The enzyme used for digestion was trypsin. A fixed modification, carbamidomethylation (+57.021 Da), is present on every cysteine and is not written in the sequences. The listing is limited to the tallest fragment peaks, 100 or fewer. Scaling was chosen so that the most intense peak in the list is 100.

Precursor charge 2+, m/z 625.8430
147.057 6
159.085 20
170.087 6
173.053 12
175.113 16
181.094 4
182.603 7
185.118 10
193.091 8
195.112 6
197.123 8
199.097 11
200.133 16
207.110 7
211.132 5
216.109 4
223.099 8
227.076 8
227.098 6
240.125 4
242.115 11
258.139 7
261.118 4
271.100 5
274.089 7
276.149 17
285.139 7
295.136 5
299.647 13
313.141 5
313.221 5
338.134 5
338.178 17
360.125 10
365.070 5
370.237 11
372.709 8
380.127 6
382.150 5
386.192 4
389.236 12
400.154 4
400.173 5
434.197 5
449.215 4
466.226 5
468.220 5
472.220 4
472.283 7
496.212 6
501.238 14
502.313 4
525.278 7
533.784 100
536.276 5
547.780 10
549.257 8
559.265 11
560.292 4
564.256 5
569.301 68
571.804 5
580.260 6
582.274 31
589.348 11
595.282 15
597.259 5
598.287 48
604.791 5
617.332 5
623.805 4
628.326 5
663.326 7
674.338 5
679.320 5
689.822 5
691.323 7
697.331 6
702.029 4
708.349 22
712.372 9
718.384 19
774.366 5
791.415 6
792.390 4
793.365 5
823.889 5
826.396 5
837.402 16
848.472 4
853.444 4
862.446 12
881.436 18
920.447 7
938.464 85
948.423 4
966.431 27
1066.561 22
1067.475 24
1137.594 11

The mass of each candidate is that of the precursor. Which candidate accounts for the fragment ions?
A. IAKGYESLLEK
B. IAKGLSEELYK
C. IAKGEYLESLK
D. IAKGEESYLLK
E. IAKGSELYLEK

A, sequence IAKGYESLLEK. The matched b and y ions number 14 for A, 8 for B, 9 for C, 9 for D and 11 for E.

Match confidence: secure
Assignments: 258.139: y(2)-H2O, 276.149: y(2), 313.221: b(3), 370.237: b(4), 389.236: y(3), 502.313: y(4), 525.278: y(9)-NH3²⁺, 533.784: y(9)²⁺, 560.292: y(10)-H2O²⁺, 569.301: y(10)²⁺, 589.348: y(5), 617.332: precursor-NH3²⁺, 718.384: y(6), 862.446: b(8), 881.436: y(7), 920.447: y(8)-H2O, 938.464: y(8), 1066.561: y(9), 1137.594: y(10)